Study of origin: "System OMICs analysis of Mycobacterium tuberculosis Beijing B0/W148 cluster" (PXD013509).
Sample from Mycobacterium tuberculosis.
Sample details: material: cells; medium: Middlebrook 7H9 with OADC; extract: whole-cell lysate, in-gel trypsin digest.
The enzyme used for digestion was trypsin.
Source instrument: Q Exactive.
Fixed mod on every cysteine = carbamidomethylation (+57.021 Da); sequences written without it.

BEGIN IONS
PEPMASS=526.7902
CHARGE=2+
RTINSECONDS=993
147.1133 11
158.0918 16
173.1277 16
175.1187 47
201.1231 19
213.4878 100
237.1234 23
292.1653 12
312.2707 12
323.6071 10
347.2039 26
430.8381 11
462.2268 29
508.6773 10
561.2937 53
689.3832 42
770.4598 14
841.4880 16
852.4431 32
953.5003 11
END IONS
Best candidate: VTYKVDATR
Est. probability: 0.99
Other possibilities: none close
PTMs: none
Formula: C46H77N13O15
Calculated mass: 1051.5662 Da
Explained intensity: 59%
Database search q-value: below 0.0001
Measured neutral mass: 1051.566 Da
Interpreted peaks: {"y1": 175.1187, "y3": 347.2039, "y4": 462.2268, "y5": 561.2937, "y6": 689.3832, "y7": 852.4431, "y8": 953.5003, "b2": 201.1231, "y1-NH3": 158.0918, "a2": 173.1277, "internal-YK": 292.1653}